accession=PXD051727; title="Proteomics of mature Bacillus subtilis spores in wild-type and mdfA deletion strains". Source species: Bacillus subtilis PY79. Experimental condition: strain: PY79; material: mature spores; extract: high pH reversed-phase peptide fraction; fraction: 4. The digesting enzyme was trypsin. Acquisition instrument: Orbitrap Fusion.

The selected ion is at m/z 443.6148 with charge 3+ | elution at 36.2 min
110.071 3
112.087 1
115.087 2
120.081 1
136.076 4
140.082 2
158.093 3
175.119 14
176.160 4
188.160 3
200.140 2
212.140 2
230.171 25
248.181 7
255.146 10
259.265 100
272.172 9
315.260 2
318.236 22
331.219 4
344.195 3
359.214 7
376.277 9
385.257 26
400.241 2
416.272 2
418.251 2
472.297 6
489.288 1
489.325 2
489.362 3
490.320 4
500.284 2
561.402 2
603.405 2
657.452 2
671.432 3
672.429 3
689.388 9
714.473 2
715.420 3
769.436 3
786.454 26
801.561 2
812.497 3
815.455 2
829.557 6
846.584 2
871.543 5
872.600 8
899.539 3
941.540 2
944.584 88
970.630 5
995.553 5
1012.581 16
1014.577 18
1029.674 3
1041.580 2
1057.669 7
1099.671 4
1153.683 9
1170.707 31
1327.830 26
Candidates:
#1 [TMT6plex]-ELK[TMT6plex]DIPR | 99%
Chemical formula: C54[13C]8H107N13[15N]2O16
Theoretical neutral mass: 1327.8229 Da
Error: -0.3 ppm
Intensity explained: 37%
Cleavages seen: 6 of 6
Protein's organism: Bacillus subtilis
Assigned peaks: 175.119 [y1], 272.172 [y2], 385.257 [y3], 500.284 [y4], 970.630 [y6], 359.214 [b1], 472.297 [b2], 829.557 [b3], 944.584 [b4], 1057.669 [b5], 158.093 [y1-NH3], 255.146 [y2-NH3], 331.219 [a1], 801.561 [a3], 1029.674 [a5], 112.087 [imm R-NH3], 230.171 [intact tag]